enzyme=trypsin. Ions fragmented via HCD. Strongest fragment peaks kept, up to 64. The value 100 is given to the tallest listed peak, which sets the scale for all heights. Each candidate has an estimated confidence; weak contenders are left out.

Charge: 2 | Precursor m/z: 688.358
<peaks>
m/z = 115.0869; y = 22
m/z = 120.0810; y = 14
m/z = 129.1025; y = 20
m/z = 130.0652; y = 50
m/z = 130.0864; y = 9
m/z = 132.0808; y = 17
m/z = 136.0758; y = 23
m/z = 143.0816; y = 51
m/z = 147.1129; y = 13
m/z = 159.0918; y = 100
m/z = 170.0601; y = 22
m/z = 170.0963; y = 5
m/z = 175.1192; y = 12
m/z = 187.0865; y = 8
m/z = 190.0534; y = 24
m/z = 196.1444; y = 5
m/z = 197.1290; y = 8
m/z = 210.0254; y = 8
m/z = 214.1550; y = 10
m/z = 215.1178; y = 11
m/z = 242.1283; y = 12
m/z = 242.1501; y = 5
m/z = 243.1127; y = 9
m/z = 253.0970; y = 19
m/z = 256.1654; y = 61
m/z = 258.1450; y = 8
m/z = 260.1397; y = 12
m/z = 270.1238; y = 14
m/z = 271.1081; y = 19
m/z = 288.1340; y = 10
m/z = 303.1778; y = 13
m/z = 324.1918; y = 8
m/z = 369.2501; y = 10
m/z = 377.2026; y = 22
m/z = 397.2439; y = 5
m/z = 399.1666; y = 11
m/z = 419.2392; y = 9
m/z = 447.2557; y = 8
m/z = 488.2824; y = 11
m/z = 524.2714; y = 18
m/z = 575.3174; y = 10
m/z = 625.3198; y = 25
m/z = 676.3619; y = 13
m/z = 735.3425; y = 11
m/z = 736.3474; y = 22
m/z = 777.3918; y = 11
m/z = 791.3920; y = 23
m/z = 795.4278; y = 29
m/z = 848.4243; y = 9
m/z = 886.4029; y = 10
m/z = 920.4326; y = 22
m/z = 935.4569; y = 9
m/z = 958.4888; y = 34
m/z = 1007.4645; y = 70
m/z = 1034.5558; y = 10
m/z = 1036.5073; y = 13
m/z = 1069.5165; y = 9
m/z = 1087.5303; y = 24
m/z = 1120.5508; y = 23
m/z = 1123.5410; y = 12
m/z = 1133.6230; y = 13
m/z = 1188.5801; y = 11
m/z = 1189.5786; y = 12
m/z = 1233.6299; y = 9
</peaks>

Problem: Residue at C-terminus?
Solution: It is lysine (K).

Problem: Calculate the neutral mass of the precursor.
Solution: Neutral mass = 2 × (m/z − 1.00728) = 1374.701 Da.

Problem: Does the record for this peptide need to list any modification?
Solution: Yes, list carbamylation on the N-terminus.

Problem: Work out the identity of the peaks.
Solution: 147.1129 is y1 +K, 488.2824 is y5, 575.3174 is y6 +S, 676.3619 is y7 +T, 791.3920 is y8 +D, 920.4326 is y9 +E, 1007.4645 is y10 +S, 1120.5508 is y11 +L, 1233.6299 is y12 +L, 143.0816 is b1 +(+43.01)-V, 256.1654 is b2 +L, 369.2501 is b3 +L, 129.1025 is y1-H2O, 130.0864 is y1-NH3, 115.0869 is a1

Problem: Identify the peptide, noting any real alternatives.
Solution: (+43.01)-VLLSEDTSGGNIK
Match probability: 85%
Not ruled out: anything else, 15%